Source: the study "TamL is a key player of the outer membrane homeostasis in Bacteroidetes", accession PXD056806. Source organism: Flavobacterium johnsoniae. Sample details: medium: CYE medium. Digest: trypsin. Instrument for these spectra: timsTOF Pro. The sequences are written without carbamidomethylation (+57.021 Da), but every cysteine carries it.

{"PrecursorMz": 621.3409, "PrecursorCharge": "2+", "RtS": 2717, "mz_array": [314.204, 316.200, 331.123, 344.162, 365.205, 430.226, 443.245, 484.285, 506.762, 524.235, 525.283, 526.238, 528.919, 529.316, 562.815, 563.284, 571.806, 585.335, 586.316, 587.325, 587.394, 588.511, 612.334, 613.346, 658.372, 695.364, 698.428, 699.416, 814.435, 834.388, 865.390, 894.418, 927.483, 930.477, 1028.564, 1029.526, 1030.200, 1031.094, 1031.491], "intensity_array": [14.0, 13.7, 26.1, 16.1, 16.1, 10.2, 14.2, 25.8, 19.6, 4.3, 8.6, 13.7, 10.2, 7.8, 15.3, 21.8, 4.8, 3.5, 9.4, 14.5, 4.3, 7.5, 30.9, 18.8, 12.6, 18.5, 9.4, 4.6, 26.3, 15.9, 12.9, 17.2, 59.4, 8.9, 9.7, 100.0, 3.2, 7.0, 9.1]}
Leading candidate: VLTNDLGVN[Deamidated]PAK
Conf.: probable, 90%
Not ruled out: -
Mods: deamidation on N9; Molecular formula: C54H92N14O19; Theoretical neutral mass: 1240.6663 Da; Precursor mass error: +0.7 ppm; Intensity explained: 46%; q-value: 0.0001; Neutral mass: 1240.667 Da; Stretches of unproven order: G7-V8, P10-K12
Annotated peaks: 314.204: b3; 430.226: y4; 563.284: y11-NH3^2; 571.806: y11^2; 586.316: y6; 612.334: parent-H2O^2; 695.364: b7-H2O; 699.416: y7; 814.435: y8; 927.483: b9; 1029.526: y10